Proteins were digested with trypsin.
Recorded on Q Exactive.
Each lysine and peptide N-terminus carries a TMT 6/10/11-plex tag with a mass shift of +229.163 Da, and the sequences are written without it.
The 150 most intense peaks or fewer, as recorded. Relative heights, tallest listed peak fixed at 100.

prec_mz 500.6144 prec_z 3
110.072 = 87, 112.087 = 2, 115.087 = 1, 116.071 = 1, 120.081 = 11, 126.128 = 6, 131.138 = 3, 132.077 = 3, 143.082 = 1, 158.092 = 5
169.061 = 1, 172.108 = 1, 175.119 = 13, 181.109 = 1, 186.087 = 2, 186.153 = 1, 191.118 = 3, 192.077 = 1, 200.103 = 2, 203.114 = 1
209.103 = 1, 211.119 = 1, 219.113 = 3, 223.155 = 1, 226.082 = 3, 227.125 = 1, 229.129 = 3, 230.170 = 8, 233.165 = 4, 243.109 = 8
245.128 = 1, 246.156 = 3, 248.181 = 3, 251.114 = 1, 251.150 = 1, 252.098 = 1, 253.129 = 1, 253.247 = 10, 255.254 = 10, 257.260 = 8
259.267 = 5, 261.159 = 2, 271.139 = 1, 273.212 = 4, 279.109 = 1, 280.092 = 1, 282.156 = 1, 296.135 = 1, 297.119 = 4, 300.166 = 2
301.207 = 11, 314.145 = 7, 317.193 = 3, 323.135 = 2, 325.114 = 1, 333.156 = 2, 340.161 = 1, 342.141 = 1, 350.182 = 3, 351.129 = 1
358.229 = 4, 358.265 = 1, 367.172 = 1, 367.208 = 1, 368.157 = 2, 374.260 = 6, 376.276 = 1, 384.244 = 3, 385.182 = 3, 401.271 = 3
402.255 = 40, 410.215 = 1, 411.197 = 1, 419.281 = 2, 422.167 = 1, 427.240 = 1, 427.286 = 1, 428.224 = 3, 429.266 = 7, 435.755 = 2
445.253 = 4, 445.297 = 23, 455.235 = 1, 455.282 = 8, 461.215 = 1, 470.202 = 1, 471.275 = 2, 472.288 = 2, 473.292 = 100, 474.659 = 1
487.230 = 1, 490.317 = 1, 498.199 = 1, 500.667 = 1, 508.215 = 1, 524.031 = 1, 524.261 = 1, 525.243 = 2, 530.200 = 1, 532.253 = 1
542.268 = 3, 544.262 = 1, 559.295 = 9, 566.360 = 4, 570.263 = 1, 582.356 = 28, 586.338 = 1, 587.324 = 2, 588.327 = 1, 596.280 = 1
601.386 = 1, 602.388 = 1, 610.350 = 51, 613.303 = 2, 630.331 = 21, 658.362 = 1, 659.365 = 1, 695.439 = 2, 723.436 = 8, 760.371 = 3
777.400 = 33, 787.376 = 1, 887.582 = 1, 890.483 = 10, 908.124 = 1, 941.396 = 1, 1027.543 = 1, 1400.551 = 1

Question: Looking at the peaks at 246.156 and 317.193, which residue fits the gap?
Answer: Delta = 71.037; match: alanine (A) (residue mass 71.037).

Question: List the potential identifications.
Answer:
1. ATAHLFANQAAR, probability 99%

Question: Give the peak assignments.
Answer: 110.07: H immonium; 112.09: R-NH3 immonium; 115.09: internal AA-CO; 120.08: F immonium; 126.13: tag reporter; 131.14: tag reporter; 143.08: internal AA; 158.09: y(1)-NH3; 172.11: internal QA-CO; 175.12: y(1); 181.11: internal AH-CO; 186.09: internal AN; 191.12: internal FA-CO; 200.10: internal QA; 209.10: internal AH; 219.11: internal FA; 223.16: internal HL-CO; 229.13: y(2)-NH3; 230.17: tag ion; 233.17: internal LF-CO; 243.11: internal NQ; 246.16: y(2); 251.15: internal HL; 261.16: internal LF; 271.14: internal QAA; 273.21: a(1); 300.17: y(3)-NH3; 301.21: b(1); 314.15: internal ANQ; 317.19: y(3); 333.16: internal FAN; 374.26: a(2); 384.24: b(2)-H2O; 385.18: internal ANQA; 402.26: b(2); 427.24: y(4)-H2O; 428.22: y(4)-NH3; 435.76: b(6)^2; 445.25: y(4); 445.30: a(3); 455.28: b(3)-H2O; 461.22: internal FANQ; 471.28: b(7)^2; 473.29: b(3); 542.27: y(5)-NH3; 559.30: y(5); 582.36: a(4); 610.35: b(4); 613.30: y(6)-NH3; 630.33: y(6); 695.44: a(5); 723.44: b(5); 760.37: y(7)-NH3; 777.40: y(7); 890.48: y(8); 1027.54: y(9)